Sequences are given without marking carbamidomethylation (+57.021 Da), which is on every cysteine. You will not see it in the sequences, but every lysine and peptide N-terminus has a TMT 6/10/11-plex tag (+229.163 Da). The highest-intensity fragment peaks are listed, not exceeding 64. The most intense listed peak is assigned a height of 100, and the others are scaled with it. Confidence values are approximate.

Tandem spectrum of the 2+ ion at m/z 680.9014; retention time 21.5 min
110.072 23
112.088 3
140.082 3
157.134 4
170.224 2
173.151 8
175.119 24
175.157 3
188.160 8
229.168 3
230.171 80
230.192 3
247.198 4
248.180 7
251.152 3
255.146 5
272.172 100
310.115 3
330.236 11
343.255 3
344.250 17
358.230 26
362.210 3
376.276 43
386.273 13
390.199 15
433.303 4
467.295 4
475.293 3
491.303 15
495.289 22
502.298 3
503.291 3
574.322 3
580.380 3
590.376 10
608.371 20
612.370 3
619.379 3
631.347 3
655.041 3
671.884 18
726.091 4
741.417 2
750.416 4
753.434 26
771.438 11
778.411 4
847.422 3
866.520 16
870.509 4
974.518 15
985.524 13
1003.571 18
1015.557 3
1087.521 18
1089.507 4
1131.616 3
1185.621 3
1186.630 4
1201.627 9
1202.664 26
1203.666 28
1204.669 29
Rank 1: QHLYVDK
Posterior probability: 90%
Modifications: only the fixed ones
Explained intensity: 45%
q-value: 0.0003
Taxon: Homo sapiens
Identified fragments: 110.072 is H immonium; 230.171 is tag ion; 330.236 is a1+; 358.230 is b1+; 376.276 is y1+; 467.295 is a2+; 491.303 is y2+; 495.289 is b2+; 502.298 is y6++; 580.380 is a3+; 590.376 is y3+; 608.371 is b3+; 753.434 is y4+; 771.438 is b4+; 866.520 is y5+; 870.509 is b5+; 985.524 is b6+; 1003.571 is y6+

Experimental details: The sample derives from Homo sapiens. Sample details: run type: fraction series; material: synovial tissue; mixed groups: rheumatoid arthritis pools and osteoarthritis pools; extract: high pH reversed-phase peptide fraction. Digestion of the proteins employed trypsin. Fragment spectra were generated by HCD and measured on Q Exactive.